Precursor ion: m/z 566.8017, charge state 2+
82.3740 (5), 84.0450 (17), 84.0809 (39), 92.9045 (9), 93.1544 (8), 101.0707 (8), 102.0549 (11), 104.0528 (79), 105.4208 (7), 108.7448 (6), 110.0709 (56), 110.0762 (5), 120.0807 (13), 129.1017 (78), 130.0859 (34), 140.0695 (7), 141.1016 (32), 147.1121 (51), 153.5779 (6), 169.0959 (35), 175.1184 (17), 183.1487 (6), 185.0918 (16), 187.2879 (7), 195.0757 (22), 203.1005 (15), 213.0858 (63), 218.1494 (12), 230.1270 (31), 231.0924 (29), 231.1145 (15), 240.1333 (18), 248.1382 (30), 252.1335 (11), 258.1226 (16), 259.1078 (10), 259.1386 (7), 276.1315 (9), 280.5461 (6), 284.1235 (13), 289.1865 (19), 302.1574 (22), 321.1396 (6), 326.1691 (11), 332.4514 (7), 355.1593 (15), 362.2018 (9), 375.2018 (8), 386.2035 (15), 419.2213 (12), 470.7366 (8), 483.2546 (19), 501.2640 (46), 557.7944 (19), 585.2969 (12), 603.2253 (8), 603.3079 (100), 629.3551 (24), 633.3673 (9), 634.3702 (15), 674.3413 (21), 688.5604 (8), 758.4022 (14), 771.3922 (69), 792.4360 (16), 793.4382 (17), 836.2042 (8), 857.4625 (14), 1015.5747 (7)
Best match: QFVEKPDAAK (99%)
Modifications: none | Molecular formula: C51H81N13O16 | Precursor mass error: -3.2 ppm | Explained intensity: 38% | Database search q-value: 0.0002 | From protein: mannose-1-phosphate guanylyltransferase (cpsB, A0A0K2GG84) | Species: Nitrospira moscoviensis
Matched peaks:
- 129.1017: y1-H2O
- 147.1121: y1
- 501.2640: y5
- 84.0809: imm K-NH3
- 130.0859: y1-NH3
- 248.1382: a2
- 629.3551: y6
- 289.1865: y3
- 483.2546: y5-H2O
- 557.7944: precursor-H2O++
- 84.0450: imm E-H2O
- 258.1226: b2-H2O
- 355.1593: internal-PDAA
- 386.2035: y4-H2O
- 857.4625: y8
- 758.4022: y7
- 284.1235: internal-PDA
- 120.0807: imm F
- 218.1494: y2
- 102.0549: imm E
- 259.1078: b2-NH3
- 276.1315: b2
- 101.0707: a1
- 375.2018: b3
Another precursor seems to contribute: ETMPAPSGSGAK (2+, m/z 566.76): y4 362.2018, y5 419.2213, y7 603.3079, y8 674.3413, y9 771.3922

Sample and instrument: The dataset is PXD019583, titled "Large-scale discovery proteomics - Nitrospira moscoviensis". Derived from Nitrospira moscoviensis. The sample: run type: fraction series; strain: M-1; genome: NZ_CP011801.1; material: cells; medium: NOB mineral salts medium with nitrite; setting: membrane bioreactor, steady state; extract: soluble protein fraction, high pH reversed-phase fractionated; fraction: high pH fraction 2. The digest was prepared with trypsin. MS/MS acquired on Q Exactive.